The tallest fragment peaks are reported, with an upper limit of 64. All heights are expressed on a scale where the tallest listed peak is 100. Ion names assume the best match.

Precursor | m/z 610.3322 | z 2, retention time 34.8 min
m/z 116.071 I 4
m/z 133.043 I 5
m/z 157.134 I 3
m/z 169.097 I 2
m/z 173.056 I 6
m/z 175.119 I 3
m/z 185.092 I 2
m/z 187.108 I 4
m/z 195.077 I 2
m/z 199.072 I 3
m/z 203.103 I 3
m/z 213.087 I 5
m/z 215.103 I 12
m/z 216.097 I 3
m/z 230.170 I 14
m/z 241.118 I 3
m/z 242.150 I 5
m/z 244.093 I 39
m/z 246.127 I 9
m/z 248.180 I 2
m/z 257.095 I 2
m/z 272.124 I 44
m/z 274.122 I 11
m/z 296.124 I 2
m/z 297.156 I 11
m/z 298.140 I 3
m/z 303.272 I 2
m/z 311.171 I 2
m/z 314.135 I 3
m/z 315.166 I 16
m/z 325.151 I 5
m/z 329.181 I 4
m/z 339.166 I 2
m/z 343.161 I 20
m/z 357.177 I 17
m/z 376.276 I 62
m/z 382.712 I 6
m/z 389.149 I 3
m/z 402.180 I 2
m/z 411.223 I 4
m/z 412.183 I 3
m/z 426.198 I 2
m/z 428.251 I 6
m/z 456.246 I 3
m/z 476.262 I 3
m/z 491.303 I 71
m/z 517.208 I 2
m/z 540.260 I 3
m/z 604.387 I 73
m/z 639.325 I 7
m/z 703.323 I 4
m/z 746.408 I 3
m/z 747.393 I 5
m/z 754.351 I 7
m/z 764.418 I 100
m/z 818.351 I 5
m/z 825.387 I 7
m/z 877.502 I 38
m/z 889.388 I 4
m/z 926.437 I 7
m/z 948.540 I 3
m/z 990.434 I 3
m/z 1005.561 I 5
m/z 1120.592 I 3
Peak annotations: 376.276 -> y1 | 491.303 -> y2 | 604.387 -> y3 | 764.418 -> y4 | 382.712 -> y4++ | 877.502 -> y5 | 948.540 -> y6 | 1005.561 -> y7 | 1120.592 -> y8 | 215.103 -> b2 | 272.124 -> b3 | 343.161 -> b4 | 456.246 -> b5 | 746.408 -> y4-H2O | 747.393 -> y4-NH3 | 325.151 -> b4-H2O | 187.108 -> a2 | 315.166 -> a4 | 428.251 -> a5 | 173.056 -> DG internal | 242.150 -> GAL internal | 244.093 -> DGA internal | 246.127 -> LC(cam)-CO internal | 274.122 -> LC(cam) internal | 357.177 -> DGAL internal | 389.149 -> C(cam)LD internal | 402.180 -> GALC(cam) internal | 133.043 -> immonium C(cam) | 230.170 -> cleaved tag
Candidates, best first:
1. VDGALC(cam)LDK(tmt), secure
Theoretical neutral mass: 1218.6481 Da | Error: +1.4 ppm | Bonds covered: 8 of 8 | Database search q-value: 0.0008 | Organism: Mus musculus | Observed mass: 1218.650 Da | Order not fixed by the main ion series: none

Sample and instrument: The sample comes from Mus musculus. The sample: strain: NOD; fraction: HiRIEF fraction 02. The proteins had been digested by trypsin. Recorded with HCD fragmentation (instrument: Q Exactive HF).